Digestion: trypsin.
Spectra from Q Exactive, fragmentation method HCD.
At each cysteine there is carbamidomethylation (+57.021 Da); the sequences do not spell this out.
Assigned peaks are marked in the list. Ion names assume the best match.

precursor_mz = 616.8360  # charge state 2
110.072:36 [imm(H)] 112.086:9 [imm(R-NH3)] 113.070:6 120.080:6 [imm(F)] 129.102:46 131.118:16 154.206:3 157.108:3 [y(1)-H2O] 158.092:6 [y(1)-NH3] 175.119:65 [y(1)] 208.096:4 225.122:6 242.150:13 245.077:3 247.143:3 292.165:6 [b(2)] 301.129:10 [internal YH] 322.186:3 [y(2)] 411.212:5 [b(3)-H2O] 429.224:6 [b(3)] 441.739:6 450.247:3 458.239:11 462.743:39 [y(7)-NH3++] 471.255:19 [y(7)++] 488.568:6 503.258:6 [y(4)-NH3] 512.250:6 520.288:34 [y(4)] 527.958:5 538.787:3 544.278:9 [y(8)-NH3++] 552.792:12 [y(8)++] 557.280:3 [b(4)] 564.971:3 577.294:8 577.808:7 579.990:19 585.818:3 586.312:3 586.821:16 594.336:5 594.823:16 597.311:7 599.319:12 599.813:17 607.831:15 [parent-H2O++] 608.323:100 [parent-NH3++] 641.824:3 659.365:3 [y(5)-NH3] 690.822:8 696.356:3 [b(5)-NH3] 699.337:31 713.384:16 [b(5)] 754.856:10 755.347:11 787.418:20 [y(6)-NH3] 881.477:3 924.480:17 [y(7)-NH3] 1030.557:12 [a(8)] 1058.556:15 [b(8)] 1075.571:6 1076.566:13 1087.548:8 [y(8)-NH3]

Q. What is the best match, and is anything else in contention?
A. KYHQRPTFR
Confidence in the match: 0.99
Competing matches: nothing close

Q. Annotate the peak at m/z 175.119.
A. For m/z 175.119, the assignment is y(1): the last residue (R), charge 1+.

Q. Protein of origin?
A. Filamin-B (FLNB, O75369), residues 65 to 73.

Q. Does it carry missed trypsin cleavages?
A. The enzyme failed to cut after K1, giving a count of 1.